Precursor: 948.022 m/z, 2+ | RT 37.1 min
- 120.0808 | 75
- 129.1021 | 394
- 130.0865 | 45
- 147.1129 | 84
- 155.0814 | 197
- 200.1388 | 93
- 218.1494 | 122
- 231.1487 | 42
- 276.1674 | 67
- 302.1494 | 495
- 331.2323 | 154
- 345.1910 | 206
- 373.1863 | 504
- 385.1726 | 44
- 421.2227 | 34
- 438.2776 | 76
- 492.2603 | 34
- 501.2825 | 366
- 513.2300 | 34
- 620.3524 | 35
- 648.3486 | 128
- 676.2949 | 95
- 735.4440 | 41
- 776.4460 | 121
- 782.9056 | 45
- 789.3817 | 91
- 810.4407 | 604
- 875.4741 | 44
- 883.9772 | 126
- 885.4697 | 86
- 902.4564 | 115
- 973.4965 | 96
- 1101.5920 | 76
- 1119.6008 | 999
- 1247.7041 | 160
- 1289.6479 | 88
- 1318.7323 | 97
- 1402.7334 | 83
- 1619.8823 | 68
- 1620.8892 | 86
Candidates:
- KFPGFAKPGTEQYLLAK, 99%
Mods: none
Molecular formula: C91H139N21O23
Monoisotopic mass: 1894.0353 Da
Matched intensity: 85%
Backbone bonds with an ion: 9 of 16
Source protein: Sorting nexin-9 (SNX9, Q9Y5X1)
Protein positions: 207-223
Organism: Homo sapiens
Neutral mass: 1894.029 Da
Identified fragments: 147.11 = y1+; 218.15 = y2+; 331.23 = y3+; 735.44 = y6+; 1119.60 = y10+; 1247.70 = y11+; 1318.73 = y12+; 1619.88 = y15+; 810.44 = y15++; 883.98 = y16++; 276.17 = b2+; 648.35 = b6+; 776.45 = b7+; 782.91 = b14++; 129.10 = y1-H2O+; 130.09 = y1-NH3+; 200.14 = y2-H2O+; 1101.59 = y10-H2O+; 875.47 = y16-NH3++; 620.35 = a6+; 155.08 = internal PG; 302.15 = internal FPG; 373.19 = internal PGFA; 385.17 = internal PGTE; 501.28 = internal PGFAK; 513.23 = internal PGTEQ; 676.29 = internal PGTEQY; 120.08 = imm F; 1620.89 = y15+ isotope

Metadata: Taxonomy: Homo sapiens. Fragmentation: HCD.